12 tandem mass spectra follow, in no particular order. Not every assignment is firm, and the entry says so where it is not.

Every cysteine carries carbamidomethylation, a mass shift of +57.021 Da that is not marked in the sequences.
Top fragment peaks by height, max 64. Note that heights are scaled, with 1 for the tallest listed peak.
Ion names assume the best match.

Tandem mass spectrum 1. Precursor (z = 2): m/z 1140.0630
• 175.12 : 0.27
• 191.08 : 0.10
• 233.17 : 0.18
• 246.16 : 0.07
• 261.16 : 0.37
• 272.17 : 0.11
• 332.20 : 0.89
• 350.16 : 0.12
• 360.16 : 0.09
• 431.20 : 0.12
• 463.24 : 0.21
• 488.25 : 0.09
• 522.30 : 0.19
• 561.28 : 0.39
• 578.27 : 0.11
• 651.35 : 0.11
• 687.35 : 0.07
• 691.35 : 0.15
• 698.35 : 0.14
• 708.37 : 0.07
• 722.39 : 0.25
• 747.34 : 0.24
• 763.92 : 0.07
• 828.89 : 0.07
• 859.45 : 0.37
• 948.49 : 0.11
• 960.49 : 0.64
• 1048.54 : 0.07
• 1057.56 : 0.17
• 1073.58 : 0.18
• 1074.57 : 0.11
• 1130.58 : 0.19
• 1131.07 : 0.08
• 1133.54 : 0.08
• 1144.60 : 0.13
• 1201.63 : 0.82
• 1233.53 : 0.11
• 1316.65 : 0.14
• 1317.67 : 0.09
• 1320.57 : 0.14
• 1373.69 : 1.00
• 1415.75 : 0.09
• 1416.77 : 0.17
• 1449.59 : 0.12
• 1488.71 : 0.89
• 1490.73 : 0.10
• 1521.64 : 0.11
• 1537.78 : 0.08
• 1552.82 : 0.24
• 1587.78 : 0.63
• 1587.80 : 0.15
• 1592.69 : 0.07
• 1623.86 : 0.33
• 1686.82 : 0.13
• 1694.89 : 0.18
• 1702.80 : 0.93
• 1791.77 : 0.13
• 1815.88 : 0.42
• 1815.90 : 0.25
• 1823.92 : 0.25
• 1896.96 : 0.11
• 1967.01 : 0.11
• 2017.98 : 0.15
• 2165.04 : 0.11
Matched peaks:
y1	175.12
a2	233.17
y2	246.16
b2	261.16
b3	332.20
FAM internal	350.16
MLD internal	360.16
AMLD internal	431.20
b4	463.24
y4	522.30
y5	651.35
y13²⁺	687.35
b6	691.35
y6	722.39
y7	859.45
y8	960.49
y9	1073.58
y10	1144.60
y11	1201.63
y12	1316.65
y13	1373.69
y14	1488.71
y15	1587.78
y16	1702.80
y17	1815.88
y19	2017.98
y20	2165.04
Peptide call: IFAMLDVDGDGAITHAEYLAR with an M+1 precursor
Reliability: 99%
Next best: none
Chemical formula: C101H156N26O32S
Explained intensity: 65%
Species: Streptomyces rimosus

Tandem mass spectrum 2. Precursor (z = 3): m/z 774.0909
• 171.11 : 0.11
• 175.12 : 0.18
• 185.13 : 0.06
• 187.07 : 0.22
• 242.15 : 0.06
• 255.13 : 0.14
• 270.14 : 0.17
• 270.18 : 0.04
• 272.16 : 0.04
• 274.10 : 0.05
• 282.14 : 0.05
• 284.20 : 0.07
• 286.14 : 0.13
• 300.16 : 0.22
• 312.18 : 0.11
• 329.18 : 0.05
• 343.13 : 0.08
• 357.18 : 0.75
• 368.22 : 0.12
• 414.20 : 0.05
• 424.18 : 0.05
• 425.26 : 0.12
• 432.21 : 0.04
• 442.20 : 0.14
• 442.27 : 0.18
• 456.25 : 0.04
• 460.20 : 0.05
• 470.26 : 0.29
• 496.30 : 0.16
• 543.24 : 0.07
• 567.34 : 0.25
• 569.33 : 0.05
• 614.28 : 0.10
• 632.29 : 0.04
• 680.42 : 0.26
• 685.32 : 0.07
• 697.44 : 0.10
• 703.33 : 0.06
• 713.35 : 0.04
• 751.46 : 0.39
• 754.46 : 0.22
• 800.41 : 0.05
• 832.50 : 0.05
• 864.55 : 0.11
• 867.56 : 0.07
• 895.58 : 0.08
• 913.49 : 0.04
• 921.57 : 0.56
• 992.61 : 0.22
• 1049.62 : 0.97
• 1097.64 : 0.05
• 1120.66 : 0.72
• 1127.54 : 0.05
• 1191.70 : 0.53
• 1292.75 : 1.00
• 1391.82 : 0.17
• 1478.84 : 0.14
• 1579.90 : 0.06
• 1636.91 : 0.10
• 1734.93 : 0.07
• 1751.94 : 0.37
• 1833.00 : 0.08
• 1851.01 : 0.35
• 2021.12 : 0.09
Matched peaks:
LG internal	171.11
y1	175.12
AL internal	185.13
b2	187.07
ALG internal	242.15
GLV internal	270.18
a3	272.16
N[+0.9840]GT internal	274.10
b3-H2O	282.14
LGL internal	284.20
b3	300.16
y2	312.18
a4	329.18
b4	357.18
a5	442.27
b5	470.26
y4	496.30
y5	567.34
b6	569.33
y6	680.42
y7	751.46
y8	864.55
y9	921.57
y10	992.61
y11	1049.62
y12	1120.66
y13	1191.70
y14	1292.75
y15	1391.82
y16	1478.84
y17	1579.90
y18	1636.91
y19-NH3	1734.93
y19	1751.94
y20-H2O	1833.00
y20	1851.01
y22	2021.12
Peptide call: DALGLVN[+0.9840]GTSVTAAGAGLALAALHR
Reliability: 90%
Next best: none
Chemical formula: C100H170N30O33
Explained intensity: 80%
Species: Streptomyces rimosus

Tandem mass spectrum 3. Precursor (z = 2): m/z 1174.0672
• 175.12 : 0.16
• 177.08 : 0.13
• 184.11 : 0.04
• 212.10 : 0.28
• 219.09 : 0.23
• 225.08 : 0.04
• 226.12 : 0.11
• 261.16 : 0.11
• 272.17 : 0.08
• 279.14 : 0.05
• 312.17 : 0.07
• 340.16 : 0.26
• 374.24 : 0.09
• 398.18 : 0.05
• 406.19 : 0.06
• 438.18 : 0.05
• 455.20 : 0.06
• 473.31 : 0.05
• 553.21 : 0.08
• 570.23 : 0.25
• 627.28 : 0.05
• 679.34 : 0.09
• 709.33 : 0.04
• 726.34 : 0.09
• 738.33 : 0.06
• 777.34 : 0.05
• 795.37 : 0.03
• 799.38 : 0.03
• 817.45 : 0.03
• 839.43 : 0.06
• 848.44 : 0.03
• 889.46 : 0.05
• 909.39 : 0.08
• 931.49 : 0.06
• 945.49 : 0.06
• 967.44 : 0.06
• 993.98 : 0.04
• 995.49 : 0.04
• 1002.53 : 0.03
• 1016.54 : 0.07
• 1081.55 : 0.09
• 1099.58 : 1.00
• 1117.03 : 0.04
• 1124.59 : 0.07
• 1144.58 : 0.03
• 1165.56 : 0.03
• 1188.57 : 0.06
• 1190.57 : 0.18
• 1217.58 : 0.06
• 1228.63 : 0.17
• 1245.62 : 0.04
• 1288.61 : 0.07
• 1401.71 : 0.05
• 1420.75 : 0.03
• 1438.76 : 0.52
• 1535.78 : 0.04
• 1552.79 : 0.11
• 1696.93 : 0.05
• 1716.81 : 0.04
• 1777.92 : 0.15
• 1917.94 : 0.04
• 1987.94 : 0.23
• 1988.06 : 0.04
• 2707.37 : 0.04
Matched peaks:
a2	184.11
b2	212.10
PQ internal	226.12
y3	261.16
PQN internal	340.16
y4	374.24
b3	398.18
b4-NH3	438.18
b4	455.20
y5	473.31
b5-NH3	553.21
b5	570.23
PANTNE internal	627.28
PQNPLE internal	679.34
b7-H2O	777.34
y8	817.45
y17²⁺	889.46
b8	909.39
y9	931.49
y10	1002.53
y11	1099.58
y21-NH3²⁺	1117.03
precursor-NH3²⁺	1165.56
y12	1228.63
y14-H2O	1420.75
y14	1438.76
y15-NH3	1535.78
y15	1552.79
y17	1777.92
Peptide call: [+26.0157]-ANWGDPQNPLEPANTNEVLGGK
Reliability: 80%
Next best: none

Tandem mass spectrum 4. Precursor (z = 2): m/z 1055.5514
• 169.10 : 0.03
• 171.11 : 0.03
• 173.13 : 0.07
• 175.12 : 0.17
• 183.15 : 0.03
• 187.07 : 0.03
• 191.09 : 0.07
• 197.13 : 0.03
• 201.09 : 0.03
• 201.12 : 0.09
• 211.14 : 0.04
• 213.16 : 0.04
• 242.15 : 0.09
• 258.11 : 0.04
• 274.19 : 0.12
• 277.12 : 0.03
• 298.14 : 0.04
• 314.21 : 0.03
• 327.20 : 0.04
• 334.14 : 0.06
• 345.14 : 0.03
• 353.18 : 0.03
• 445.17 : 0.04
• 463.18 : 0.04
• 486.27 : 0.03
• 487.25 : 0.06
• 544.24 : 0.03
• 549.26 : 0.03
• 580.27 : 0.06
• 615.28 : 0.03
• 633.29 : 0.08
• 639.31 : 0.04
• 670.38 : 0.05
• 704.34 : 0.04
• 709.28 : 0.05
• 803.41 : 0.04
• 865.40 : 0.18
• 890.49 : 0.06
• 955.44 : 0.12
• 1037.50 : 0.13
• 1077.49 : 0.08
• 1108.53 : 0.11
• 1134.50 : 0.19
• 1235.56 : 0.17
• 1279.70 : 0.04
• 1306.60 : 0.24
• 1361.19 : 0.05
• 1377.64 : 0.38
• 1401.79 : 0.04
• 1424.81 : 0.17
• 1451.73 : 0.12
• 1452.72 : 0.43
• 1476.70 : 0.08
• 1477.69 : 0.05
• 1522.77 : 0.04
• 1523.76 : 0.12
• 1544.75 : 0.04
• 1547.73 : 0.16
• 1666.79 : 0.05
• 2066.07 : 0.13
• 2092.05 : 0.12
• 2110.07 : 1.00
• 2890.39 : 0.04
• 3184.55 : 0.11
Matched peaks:
y1	175.12
b2	213.16
y2	274.19
b3	327.20
y4	486.27
y6	670.38
b15-H2O²⁺	803.41
y13	1451.73
y13 M+1	1452.72
y14	1522.77
Peptide call: VLNM[+15.9949]LADAMDVHLALPDVR with an M+1 precursor
Reliability: 70%
Next best: none

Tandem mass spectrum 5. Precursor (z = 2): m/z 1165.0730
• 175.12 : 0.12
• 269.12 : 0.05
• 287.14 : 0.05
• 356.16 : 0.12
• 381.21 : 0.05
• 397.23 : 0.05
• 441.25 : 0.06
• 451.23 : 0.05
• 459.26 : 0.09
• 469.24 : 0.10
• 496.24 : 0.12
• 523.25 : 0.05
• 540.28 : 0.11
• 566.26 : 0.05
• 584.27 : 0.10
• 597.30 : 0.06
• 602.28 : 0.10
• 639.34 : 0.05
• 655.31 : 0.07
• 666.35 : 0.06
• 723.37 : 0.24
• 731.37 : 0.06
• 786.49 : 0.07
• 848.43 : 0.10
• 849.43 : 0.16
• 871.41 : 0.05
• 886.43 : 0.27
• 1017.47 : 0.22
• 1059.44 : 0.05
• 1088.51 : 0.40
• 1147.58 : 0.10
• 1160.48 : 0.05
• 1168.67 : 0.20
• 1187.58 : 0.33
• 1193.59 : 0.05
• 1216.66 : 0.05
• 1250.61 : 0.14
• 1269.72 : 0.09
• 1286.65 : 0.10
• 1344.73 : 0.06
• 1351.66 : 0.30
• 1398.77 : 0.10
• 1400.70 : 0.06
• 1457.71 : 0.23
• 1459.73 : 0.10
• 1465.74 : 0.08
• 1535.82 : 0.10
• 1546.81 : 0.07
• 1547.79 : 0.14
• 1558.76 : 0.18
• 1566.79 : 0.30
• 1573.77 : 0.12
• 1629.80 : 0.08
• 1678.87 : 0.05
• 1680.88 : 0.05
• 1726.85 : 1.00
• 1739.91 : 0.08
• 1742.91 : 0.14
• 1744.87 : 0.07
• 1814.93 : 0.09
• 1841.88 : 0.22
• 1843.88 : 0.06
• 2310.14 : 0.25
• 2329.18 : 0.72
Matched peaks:
b4-H2O	269.12
b4	287.14
b5-H2O	356.16
y3	381.21
b6-H2O	469.24
y4	496.24
PATGNV internal	540.28
b7-H2O	584.27
b7	602.28
y6	666.35
y7	723.37
y8	886.43
y9	1017.47
y10	1088.51
y11	1187.58
y12	1286.65
y13	1400.70
y14	1457.71
y15	1558.76
y16	1629.80
y17	1726.85
y18	1841.88
Peptide call: AGGTSIDPATGNVVAMYGGIDYAK with an M+1 precursor
Reliability: 90%
Next best: none
Chemical formula: C101H158N26O35S
Explained intensity: 47%
Species: Streptomyces rimosus

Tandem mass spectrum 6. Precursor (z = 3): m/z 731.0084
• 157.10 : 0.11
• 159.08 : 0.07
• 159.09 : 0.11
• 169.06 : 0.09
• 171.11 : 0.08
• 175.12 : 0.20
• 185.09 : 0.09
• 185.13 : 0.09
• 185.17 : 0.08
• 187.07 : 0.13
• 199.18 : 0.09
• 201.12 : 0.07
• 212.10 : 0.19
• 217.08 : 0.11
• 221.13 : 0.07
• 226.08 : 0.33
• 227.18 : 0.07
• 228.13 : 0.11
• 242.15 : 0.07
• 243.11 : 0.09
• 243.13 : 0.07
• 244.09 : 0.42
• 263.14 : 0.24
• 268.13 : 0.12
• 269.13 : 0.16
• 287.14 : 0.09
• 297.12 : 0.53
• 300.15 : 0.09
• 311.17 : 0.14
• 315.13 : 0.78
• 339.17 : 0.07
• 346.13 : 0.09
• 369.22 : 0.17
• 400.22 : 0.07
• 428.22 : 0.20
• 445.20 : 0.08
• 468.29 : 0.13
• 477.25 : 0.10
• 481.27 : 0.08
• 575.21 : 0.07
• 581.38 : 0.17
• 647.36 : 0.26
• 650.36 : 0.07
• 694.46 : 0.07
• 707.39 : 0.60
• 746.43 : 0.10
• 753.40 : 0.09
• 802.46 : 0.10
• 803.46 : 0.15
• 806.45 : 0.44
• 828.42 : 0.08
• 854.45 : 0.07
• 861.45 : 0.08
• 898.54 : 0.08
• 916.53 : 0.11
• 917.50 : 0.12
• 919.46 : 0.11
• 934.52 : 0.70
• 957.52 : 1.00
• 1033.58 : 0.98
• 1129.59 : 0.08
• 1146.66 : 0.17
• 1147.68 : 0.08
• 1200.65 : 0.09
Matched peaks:
b2	169.06
b3	226.08
a4	269.13
b4	297.12
VPN internal	311.17
y4	477.25
b6	575.21
y6	647.36
y7	746.43
y9	957.52
y12	1200.65
Peptide call: AN[-17.0265]GAYDPSTMGSVPNVGLMAQK
Reliability: 40%
Next best: none

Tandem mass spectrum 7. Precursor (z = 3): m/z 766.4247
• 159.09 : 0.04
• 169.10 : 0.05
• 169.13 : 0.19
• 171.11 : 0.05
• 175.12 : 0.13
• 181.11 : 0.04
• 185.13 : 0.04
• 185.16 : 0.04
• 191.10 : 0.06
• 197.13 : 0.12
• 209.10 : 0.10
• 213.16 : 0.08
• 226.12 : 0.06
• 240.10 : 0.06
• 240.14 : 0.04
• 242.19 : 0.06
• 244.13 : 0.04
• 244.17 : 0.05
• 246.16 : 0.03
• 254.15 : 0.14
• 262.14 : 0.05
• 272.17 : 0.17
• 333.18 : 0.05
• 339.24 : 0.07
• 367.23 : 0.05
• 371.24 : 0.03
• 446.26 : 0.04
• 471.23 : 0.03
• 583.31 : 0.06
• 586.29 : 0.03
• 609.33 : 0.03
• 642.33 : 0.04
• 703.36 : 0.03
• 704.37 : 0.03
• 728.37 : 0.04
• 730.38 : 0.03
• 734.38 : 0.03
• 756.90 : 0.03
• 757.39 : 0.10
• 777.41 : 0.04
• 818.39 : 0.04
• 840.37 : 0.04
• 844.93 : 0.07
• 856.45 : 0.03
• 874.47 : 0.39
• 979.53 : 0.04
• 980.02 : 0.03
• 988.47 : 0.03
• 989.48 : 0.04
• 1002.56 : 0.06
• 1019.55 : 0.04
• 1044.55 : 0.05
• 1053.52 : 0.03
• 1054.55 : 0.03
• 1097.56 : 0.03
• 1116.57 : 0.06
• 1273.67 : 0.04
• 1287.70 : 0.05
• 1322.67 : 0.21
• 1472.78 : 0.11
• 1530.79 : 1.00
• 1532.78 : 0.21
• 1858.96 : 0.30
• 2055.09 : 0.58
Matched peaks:
b2	242.19
y2-H2O	244.13
PVG internal	254.15
y2	262.14
y3	333.18
b3	339.24
PVGI internal	367.23
y4	446.26
PVGITN[+0.9840] internal	583.31
y5	609.33
y14-NH3²⁺	728.37
y7	777.41
y16²⁺	844.93
y8-H2O	856.45
y8	874.47
y19²⁺	979.53
y9	1002.56
y20-NH3²⁺	1019.55
y12	1287.70
y14	1472.78
y18	1858.96
y20	2055.09
Peptide call: IKPVGITN[+0.9840]GQGLDKPPAYLADK with an M+1 precursor
Reliability: 90%
Next best: none
Chemical formula: C104H170N26O32
Explained intensity: 40%
Species: Streptomyces rimosus

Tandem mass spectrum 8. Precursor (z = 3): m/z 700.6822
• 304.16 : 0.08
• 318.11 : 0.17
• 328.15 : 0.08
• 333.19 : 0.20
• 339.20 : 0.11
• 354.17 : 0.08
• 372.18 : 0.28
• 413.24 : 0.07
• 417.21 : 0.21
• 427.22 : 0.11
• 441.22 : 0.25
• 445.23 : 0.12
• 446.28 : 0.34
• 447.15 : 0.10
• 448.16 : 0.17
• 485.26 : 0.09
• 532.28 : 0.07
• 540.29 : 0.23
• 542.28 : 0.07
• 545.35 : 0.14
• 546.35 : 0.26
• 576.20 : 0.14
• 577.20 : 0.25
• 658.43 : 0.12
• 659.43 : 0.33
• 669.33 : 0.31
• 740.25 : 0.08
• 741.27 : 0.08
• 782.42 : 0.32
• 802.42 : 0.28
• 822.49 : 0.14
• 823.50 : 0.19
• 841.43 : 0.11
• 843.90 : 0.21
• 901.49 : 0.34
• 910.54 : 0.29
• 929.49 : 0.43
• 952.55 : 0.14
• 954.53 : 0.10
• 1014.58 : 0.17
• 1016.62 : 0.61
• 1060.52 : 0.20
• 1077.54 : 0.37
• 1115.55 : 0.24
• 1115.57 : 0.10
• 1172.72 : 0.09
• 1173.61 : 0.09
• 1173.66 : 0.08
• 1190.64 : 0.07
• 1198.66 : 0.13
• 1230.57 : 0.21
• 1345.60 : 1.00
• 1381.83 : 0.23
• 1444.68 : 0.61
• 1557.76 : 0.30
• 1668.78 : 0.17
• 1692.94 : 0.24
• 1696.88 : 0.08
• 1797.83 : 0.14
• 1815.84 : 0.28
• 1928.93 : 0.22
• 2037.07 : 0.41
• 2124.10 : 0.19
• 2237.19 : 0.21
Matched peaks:
y2	304.16
IEE-H2O internal	354.17
IEE internal	372.18
b4	413.24
y3	441.22
IEEL internal	485.26
y4	540.29
b5	542.28
y5	669.33
y6	782.42
y14²⁺	843.90
y7	929.49
y9	1115.55
y10	1230.57
y11	1345.60
y12	1444.68
y13	1557.76
y14-H2O	1668.78
y15-H2O	1797.83
y15	1815.84
y16	1928.93
Peptide call: AVIEELVDDGEFLEVHER with an M+1 precursor
Reliability: 99%
Next best: none
Chemical formula: C92H143N23O33
Explained intensity: 41%
Species: Streptomyces rimosus

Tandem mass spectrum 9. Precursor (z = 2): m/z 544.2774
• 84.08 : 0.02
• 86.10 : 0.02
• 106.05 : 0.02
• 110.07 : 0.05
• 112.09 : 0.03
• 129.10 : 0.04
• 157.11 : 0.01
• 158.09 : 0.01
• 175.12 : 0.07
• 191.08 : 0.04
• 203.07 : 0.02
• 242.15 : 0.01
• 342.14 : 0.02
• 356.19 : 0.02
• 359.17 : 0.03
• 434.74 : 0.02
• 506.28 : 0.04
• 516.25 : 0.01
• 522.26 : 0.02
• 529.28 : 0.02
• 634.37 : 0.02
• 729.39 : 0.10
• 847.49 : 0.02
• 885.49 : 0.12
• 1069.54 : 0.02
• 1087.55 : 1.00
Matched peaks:
imm. R-NH3	112.09
y1-H2O	157.11
y1-NH3	158.09
y1	175.12
b2	203.07
b3-NH3	342.14
y7-H2O²⁺	356.19
b3	359.17
y8-NH3²⁺	434.74
y7	729.39
y8	885.49
precursor	1087.55
Peptide call: SDRPSPATTR
Reliability: 75%
Next best: none

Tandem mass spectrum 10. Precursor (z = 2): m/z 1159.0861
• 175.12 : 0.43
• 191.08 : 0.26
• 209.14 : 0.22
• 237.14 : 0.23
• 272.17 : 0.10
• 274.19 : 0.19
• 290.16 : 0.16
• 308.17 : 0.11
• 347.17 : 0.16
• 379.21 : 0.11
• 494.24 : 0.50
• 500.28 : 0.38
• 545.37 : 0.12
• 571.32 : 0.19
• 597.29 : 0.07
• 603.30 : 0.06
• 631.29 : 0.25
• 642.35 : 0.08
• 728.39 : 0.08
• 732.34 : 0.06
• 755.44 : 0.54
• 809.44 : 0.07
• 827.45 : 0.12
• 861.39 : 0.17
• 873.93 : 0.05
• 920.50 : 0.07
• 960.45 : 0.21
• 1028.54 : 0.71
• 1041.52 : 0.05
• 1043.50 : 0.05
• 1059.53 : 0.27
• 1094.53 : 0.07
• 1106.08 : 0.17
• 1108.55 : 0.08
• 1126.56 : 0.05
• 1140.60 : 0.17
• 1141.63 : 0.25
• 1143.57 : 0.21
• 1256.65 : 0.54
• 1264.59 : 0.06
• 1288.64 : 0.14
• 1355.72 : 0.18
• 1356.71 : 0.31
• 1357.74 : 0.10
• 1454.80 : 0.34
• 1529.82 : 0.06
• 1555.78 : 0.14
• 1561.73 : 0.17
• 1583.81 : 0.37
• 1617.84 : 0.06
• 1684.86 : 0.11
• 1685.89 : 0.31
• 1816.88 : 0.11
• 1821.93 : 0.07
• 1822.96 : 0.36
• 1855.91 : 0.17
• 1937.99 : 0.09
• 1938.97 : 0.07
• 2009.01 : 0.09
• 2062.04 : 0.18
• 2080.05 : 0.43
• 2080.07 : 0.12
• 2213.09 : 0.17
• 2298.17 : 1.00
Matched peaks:
y1	175.12
a2	209.14
b2	237.14
y2	274.19
b3-H2O	290.16
b3	308.17
b4	379.21
b5	494.24
y4	500.28
y5	571.32
a6	603.30
b6	631.29
y6	642.35
b7	732.34
y7	755.44
b8	861.39
b9	960.45
y10	1028.54
b10-H2O	1041.52
b10	1059.53
y11-NH3	1126.56
y11	1143.57
y12	1256.65
y13	1355.72
y14	1454.80
y15	1583.81
y16	1684.86
y17	1821.93
y20-NH3	2062.04
Peptide call: HVAADHTEVVLDSADLAAPEVR with an M+2 precursor
Reliability: 99%
Next best: none
Chemical formula: C99H159N29O35
Explained intensity: 54%
Species: Streptomyces rimosus

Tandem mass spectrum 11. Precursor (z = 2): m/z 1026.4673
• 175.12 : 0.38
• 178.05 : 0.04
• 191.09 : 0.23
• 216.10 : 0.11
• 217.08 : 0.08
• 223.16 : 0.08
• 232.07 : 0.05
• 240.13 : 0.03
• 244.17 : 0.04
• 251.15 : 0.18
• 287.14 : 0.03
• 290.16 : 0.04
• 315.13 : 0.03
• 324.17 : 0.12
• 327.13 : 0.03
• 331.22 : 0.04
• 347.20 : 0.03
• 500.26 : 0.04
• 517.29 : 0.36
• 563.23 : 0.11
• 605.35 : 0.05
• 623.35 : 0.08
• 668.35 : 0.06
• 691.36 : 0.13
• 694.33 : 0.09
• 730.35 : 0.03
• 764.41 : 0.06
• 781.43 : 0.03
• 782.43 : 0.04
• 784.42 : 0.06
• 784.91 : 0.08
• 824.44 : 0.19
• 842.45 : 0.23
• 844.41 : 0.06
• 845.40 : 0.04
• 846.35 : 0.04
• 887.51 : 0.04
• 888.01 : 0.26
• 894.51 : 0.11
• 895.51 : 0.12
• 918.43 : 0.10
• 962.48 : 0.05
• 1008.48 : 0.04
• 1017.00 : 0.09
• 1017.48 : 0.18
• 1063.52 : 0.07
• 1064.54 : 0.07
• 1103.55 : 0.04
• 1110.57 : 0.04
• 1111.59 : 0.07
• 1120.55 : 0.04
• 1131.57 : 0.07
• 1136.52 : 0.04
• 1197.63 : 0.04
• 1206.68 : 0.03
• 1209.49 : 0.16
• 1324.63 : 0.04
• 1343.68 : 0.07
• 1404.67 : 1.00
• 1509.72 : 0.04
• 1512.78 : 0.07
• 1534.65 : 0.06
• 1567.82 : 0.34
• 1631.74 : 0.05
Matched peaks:
y1	175.12
b2	217.08
y2	331.22
y4-NH3	500.26
y4	517.29
DHFY internal	563.23
y11-NH3²⁺	694.33
y7-H2O	824.44
y7	842.45
y14²⁺	844.41
y9	1120.55
b10	1209.49
y11	1404.67
b13	1534.65
Peptide call: SEFPADHFYDIPDGERR with an M+1 precursor
Reliability: 99%
Next best: none
Chemical formula: C91H127N25O30
Explained intensity: 43%
Species: Streptomyces rimosus

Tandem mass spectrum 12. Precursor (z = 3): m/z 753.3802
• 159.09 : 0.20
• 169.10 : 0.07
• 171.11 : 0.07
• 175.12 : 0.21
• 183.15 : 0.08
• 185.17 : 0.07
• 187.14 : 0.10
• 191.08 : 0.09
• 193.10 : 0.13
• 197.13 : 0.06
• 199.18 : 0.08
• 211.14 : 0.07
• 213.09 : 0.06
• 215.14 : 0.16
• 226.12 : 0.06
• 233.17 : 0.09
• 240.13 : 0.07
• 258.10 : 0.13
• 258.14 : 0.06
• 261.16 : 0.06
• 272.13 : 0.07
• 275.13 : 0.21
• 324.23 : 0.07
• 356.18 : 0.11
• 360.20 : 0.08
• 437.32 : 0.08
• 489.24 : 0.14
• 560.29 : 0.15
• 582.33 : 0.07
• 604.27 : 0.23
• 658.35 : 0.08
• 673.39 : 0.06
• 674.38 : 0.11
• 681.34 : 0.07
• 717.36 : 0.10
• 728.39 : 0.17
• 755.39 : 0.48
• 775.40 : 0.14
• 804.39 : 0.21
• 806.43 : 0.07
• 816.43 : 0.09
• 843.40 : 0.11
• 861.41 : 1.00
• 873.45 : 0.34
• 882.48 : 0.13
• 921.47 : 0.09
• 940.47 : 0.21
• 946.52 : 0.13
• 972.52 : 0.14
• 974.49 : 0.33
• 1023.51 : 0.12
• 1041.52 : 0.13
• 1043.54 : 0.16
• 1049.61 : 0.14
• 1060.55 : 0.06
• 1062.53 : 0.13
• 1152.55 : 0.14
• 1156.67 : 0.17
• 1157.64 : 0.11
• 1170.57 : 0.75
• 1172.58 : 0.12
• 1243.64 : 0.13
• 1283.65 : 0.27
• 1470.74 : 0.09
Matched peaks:
LG internal	171.11
y1	175.12
a2	187.14
b2-H2O	197.13
PD internal	213.09
b2	215.14
LGS-H2O internal	240.13
LGS internal	258.14
y3	360.20
y4	489.24
y5	604.27
y6	717.36
b6	728.39
y7	804.39
y8-H2O	843.40
y8	861.41
b8	940.47
y9	974.49
b9-H2O	1023.51
b9	1041.52
b10-H2O	1152.55
b10	1170.57
b11	1283.65
Peptide call: TIVREEPDTELLGSLDEQGR with an M+1 precursor
Reliability: 99%
Next best: none
Chemical formula: C94H157N27O37
Explained intensity: 49%
Species: Streptomyces rimosus

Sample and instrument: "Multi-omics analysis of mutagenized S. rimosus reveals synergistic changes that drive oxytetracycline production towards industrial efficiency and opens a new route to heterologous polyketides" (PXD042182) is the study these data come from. The sample originates from Streptomyces rimosus subsp. rimosus. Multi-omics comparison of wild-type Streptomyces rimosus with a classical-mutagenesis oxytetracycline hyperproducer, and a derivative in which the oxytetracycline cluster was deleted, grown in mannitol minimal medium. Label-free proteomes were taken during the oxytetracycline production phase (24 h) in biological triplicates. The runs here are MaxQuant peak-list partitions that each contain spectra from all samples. Proteins were subjected to digestion with trypsin. Measured on Q Exactive HF. The peak lists were processed by MaxQuant, which moves fragments of known charge to their 1+ m/z.